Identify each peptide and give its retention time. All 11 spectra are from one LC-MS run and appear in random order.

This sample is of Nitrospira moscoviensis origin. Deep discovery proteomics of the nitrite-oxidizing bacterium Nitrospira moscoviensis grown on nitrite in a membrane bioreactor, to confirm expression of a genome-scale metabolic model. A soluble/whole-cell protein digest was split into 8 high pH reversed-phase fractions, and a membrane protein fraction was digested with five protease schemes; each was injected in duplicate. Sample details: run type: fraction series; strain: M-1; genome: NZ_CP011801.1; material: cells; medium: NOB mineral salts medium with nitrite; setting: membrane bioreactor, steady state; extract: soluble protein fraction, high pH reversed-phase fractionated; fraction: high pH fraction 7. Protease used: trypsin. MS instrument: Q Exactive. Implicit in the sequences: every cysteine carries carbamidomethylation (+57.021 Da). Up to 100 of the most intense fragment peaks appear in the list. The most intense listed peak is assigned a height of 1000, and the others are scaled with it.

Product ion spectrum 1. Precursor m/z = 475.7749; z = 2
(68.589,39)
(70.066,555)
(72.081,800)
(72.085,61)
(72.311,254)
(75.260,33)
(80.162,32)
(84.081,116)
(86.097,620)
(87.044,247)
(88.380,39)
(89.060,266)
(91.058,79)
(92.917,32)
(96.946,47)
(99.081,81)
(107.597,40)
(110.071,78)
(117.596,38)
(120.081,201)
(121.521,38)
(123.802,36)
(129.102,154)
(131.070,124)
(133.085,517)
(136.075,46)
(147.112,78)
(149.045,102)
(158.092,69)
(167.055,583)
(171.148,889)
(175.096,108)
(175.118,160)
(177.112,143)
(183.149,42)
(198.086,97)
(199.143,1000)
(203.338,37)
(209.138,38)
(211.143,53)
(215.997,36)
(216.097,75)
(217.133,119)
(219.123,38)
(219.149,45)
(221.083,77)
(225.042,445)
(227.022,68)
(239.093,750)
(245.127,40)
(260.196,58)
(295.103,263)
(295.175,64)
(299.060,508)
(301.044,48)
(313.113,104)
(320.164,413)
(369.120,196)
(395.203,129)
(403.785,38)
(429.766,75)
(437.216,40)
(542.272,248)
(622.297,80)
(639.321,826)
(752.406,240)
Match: VVLPFGYR
Reliability: confident
Also possible: nothing close
Fragment ions: 70.066: imm(P), 72.081: imm(V), 86.097: imm(L/I), 120.081: imm(F), 136.075: imm(Y), 158.092: y1-17, 171.148: a2, 175.118: y1, 183.149: int LP-28, 199.143: b2, 211.143: int LP, 217.133: int PF-28, 245.127: int PF, 320.164: y5^2, 395.203: y3, 542.272: y4, 622.297: y5-17, 639.321: y5, 752.406: y6
tR = 58.2 min

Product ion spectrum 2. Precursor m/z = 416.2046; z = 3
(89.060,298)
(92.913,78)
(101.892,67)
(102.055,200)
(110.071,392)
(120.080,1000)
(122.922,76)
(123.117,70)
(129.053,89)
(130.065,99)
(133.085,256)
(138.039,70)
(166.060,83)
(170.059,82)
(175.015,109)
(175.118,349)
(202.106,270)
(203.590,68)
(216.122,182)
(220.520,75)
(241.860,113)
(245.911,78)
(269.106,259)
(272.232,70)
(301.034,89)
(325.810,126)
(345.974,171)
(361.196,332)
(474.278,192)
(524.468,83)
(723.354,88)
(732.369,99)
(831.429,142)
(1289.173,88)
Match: FMHVEELWR
Reliability: confident
Also possible: nothing close
Fragment ions: 102.055: imm(E), 110.071: imm(H), 120.080: imm(F), 175.118: y1, 269.106: int MH, 361.196: y2, 474.278: y3, 732.369: y5, 831.429: y6
tR = 62.6 min

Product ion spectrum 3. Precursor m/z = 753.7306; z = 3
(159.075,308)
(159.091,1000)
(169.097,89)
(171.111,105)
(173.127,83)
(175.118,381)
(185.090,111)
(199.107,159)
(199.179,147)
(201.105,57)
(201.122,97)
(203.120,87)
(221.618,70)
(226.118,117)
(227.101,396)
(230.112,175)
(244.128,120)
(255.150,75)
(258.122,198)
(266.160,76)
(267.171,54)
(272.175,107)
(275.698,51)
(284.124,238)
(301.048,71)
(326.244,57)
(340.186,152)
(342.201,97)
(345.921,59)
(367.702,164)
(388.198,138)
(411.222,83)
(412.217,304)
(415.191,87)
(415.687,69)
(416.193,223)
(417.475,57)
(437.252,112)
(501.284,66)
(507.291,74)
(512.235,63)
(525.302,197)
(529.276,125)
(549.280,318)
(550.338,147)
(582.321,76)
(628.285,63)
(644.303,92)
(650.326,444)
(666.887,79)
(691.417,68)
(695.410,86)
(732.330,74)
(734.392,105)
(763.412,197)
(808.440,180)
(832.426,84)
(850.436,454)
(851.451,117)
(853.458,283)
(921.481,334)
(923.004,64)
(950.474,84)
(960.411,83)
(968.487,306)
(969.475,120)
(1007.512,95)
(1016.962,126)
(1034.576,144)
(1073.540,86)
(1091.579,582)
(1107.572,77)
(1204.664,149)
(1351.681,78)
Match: TGAWLDPADKIGLASLTGSVMR
Reliability: confident
Also possible: nothing close
Fragment ions: 159.075: b2, 159.091: imm(W), 169.097: int PA, 171.111: int IG, 173.127: int SL-28, 175.118: y1, 201.122: int SL, 203.120: y3^2, 230.112: b3, 244.128: int DK, 258.122: int AW, 284.124: int DPA, 388.198: y3-17, 412.217: int PADK, 416.193: b4, 501.284: a5, 525.302: int PADKI, 529.276: b5, 549.280: y5, 582.321: int PADKIG, 644.303: b6, 650.326: y6, 666.887: y13^2, 763.412: y7, 808.440: y16^2, 832.426: y8-18, 850.436: y8, 921.481: y9, 1034.576: y10, 1091.579: y11, 1204.664: y12
tR = 93.3 min

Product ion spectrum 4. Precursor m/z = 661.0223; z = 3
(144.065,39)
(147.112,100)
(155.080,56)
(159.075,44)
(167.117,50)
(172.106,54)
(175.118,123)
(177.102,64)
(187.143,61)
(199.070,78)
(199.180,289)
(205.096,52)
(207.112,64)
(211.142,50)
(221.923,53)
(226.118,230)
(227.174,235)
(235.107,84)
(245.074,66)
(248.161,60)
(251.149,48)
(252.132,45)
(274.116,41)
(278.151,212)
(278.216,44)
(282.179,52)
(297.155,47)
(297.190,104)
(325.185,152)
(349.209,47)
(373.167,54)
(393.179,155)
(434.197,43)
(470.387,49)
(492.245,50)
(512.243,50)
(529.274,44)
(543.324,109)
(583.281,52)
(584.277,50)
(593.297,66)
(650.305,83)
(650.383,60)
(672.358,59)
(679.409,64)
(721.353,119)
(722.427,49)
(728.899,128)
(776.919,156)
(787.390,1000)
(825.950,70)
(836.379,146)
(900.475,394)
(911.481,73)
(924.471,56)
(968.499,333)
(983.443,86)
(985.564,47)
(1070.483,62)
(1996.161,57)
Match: RISSVEDLIGGGFSTLTTK
Reliability: confident
Also possible: nothing close
Fragment ions: 147.112: y1, 248.161: y2, 349.209: y3, 543.324: b5, 650.383: y6, 672.358: b6, 787.390: b7, 900.475: b8, 911.481: y9, 968.499: y10
Likely also present: LLAPGAVGFSSFDAGTVDMK, 3+, precursor 661.67. Ions: 227.174: b2, 278.151: y2, 393.179: y3, 492.245: y4, 593.297: y5, 679.409: b8, 721.353: y7, 836.379: y8, 983.443: y9, 1070.483: y10
tR = 85.8 min

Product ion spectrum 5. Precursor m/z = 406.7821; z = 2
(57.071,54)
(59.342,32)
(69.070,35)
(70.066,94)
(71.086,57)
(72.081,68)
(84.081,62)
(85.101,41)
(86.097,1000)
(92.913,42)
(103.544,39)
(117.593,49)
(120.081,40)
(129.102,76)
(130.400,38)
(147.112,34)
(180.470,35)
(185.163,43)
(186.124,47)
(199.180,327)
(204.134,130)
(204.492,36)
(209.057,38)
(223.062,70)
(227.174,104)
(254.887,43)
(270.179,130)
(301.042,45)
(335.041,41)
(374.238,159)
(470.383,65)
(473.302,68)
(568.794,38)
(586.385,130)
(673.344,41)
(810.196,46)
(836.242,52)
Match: IILVGLGK
Reliability: confident
Also possible: nothing close
Fragment ions: 72.081: imm(V), 84.081: imm(K-17), 86.097: imm(L/I), 129.102: y1-18, 147.112: y1, 186.124: y2-18, 199.180: a2, 204.134: y2, 227.174: b2, 270.179: int LVG, 374.238: y4, 473.302: y5, 586.385: y6
tR = 49.0 min

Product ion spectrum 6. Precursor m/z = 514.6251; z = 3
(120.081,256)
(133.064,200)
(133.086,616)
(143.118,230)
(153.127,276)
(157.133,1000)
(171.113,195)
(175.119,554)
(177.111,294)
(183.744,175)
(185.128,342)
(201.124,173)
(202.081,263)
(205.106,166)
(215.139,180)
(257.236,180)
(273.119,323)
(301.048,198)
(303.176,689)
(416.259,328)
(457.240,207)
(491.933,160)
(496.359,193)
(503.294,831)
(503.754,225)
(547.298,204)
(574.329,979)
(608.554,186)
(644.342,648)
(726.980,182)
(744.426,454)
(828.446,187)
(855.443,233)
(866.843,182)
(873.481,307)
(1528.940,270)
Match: AINSAVIEGLASLAGR
Reliability: confident
Also possible: nothing close
Fragment ions: 143.118: int AV-28, 157.133: a2, 171.113: int AV, 175.119: y1, 185.128: b2, 201.124: int SL, 202.081: int NS, 273.119: int NSA, 303.176: y3, 416.259: y4, 457.240: b5, 503.294: y5, 574.329: y6, 744.426: y8, 855.443: b9, 873.481: y9
tR = 91.2 min

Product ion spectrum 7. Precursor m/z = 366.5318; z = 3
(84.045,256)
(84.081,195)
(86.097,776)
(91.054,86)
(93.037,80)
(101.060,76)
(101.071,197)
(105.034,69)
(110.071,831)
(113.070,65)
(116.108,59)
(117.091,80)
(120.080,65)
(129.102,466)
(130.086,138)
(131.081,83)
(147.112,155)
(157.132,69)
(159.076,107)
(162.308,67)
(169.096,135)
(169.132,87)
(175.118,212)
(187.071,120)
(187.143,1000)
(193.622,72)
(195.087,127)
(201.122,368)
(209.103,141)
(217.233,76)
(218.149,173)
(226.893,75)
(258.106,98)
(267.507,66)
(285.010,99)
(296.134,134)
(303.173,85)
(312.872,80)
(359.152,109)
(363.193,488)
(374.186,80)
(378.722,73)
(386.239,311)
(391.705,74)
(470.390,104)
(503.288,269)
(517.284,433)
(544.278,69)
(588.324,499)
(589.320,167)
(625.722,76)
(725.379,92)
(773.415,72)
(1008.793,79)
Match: TLTGHAGWVR
Reliability: confident
Also possible: nothing close
Fragment ions: 86.097: imm(L/I), 110.071: imm(H), 131.081: int TG-28, 159.076: int TG, 175.118: y1, 187.143: a2, 195.087: int GH, 209.103: int HA, 296.134: int TGH, 363.193: y6^2, 391.705: y7^2, 517.284: y4, 588.324: y5, 725.379: y6
tR = 25.2 min

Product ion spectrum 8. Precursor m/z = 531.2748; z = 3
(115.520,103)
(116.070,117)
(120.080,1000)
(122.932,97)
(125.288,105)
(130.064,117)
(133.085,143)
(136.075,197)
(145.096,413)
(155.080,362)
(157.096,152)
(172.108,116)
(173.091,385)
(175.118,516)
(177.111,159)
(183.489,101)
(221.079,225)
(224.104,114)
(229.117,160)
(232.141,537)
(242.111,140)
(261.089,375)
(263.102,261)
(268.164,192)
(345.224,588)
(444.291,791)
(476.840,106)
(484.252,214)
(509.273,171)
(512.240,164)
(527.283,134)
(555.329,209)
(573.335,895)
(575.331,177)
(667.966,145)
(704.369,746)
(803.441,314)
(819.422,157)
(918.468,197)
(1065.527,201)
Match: TASPGLFDVMEVLGR
Reliability: confident
Also possible: nothing close
Fragment ions: 120.080: imm(F), 145.096: a2, 155.080: b2-18, 173.091: b2, 175.118: y1, 229.117: int EV, 232.141: y2, 242.111: b3-18, 261.089: int ME, 263.102: int FD, 268.164: int PGL, 345.224: y3, 444.291: y4, 509.273: b6-18, 527.283: b6, 555.329: y5-18, 573.335: y5, 704.369: y6, 803.441: y7, 918.468: y8, 1065.527: y9
tR = 100.9 min

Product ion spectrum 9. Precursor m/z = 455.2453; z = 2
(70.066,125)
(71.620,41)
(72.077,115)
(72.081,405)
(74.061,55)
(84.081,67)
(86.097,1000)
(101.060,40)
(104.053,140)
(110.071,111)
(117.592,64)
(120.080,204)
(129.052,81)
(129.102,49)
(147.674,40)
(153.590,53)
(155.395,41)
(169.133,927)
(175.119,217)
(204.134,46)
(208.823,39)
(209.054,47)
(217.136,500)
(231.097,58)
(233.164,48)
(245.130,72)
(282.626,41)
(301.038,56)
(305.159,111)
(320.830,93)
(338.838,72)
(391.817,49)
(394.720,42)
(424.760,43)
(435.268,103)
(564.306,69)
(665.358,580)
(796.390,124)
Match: LMTELFR
Reliability: confident
Also possible: nothing close
Fragment ions: 74.061: imm(T), 86.097: imm(L/I), 104.053: imm(M), 120.080: imm(F), 175.119: y1, 217.136: a2, 231.097: int TE, 245.130: b2, 305.159: y2-17, 435.268: y3, 564.306: y4, 665.358: y5, 796.390: y6
tR = 54.5 min

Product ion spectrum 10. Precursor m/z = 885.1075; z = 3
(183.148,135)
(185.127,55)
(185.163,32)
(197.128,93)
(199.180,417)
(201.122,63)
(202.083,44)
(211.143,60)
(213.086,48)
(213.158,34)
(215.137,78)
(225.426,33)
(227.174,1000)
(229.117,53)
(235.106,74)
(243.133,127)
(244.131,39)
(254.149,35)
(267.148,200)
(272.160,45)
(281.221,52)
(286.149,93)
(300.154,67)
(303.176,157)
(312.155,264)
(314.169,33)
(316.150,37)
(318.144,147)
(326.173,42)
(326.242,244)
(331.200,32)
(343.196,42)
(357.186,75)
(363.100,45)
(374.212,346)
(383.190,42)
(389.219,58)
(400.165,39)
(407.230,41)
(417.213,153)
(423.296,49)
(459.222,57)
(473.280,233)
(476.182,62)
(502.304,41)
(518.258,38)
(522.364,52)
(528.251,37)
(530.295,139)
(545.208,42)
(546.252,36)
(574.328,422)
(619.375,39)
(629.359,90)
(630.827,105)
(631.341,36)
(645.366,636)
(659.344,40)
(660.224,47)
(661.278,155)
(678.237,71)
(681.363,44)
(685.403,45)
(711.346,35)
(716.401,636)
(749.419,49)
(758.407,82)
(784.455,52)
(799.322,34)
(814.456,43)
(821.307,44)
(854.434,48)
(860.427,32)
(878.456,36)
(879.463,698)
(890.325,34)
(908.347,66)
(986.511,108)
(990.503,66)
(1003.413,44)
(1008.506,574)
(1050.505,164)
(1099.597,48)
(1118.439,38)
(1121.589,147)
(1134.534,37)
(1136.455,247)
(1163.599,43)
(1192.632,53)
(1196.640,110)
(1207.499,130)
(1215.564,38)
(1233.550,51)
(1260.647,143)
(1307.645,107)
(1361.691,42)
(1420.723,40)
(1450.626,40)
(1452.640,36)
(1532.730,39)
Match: LLVPVDFSDCSLDALEYAATVAQR
Reliability: confident
Also possible: nothing close
Fragment ions: 185.127: int AL, 185.163: int LV-28, 197.128: int VP, 199.180: a2, 201.122: int SL, 213.158: int LV, 215.137: int LE-28, 227.174: b2, 229.117: int LD, 235.106: int FS, 243.133: int LE, 254.149: int ATV-18, 272.160: int ATV, 286.149: y2-17, 300.154: int LDA, 303.176: y2, 312.155: int PVD, 314.169: int ALE, 316.150: int SLD, 326.242: b3, 343.196: int AATV, 357.186: y3-17, 374.212: y3, 423.296: b4, 459.222: int PVDF, 473.280: y4, 476.182: int DCSL, 522.364: b5, 546.252: int PVDFS, 574.328: y5, 619.375: b6-18, 645.366: y6, 661.278: int PVDFSD, 716.401: y7, 784.455: b7, 879.463: y8, 986.511: b9, 990.503: y9-18, 1008.506: y9, 1121.589: y10, 1192.632: y11, 1215.564: b11-18, 1307.645: y12, 1420.723: y13, 1532.730: b14
tR = 104.2 min

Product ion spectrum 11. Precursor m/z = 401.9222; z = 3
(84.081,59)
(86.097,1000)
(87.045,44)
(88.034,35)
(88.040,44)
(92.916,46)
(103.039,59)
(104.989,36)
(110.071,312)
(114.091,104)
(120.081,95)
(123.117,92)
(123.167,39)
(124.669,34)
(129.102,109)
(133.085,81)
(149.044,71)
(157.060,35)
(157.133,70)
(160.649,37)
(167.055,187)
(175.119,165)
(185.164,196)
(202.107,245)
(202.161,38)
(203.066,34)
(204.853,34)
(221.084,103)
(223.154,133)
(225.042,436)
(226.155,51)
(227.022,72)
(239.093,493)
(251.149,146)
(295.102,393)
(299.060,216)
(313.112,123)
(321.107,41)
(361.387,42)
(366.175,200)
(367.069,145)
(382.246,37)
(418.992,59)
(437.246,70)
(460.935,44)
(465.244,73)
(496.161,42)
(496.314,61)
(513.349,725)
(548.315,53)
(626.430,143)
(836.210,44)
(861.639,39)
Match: IVDLHIPLKR
Reliability: confident
Also possible: nothing close
Fragment ions: 84.081: imm(K-17), 86.097: imm(L/I), 88.040: imm(D), 110.071: imm(H), 175.119: y1, 185.164: a2, 366.175: int DLH, 382.246: y6^2, 465.244: int VDLH, 496.314: y8^2, 513.349: y4, 626.430: y5
tR = 41.2 min